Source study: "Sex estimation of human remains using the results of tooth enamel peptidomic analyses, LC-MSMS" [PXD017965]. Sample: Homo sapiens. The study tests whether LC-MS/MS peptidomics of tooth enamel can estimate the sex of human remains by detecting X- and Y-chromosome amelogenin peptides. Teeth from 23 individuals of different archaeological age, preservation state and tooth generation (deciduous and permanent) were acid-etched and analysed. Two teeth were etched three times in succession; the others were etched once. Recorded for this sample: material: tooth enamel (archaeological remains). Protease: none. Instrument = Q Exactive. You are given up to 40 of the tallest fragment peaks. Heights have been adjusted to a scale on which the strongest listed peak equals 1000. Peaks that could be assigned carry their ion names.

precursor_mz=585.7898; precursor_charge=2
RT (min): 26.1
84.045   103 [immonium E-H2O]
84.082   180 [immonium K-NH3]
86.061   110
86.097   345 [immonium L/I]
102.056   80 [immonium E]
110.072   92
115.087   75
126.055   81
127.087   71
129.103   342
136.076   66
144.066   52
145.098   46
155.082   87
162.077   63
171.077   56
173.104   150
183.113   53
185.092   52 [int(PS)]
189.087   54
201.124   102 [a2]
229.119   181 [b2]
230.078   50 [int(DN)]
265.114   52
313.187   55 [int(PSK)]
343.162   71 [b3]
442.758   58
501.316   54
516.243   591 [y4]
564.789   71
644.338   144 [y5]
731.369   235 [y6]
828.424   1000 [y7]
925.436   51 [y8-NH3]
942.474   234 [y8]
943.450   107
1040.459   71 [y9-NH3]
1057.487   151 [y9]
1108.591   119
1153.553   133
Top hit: LDNPSKPRED [0.99]
Formula: C48H79N15O19
Theoretical neutral mass: 1169.5677 Da
Precursor error: -2.2 ppm
From protein: Enamelin (ENAM, Q9NRM1)
Residues: 704-713
Organism: Homo sapiens
Neutral mass: 1169.565 Da
Order not shown by the fragments: P7-D10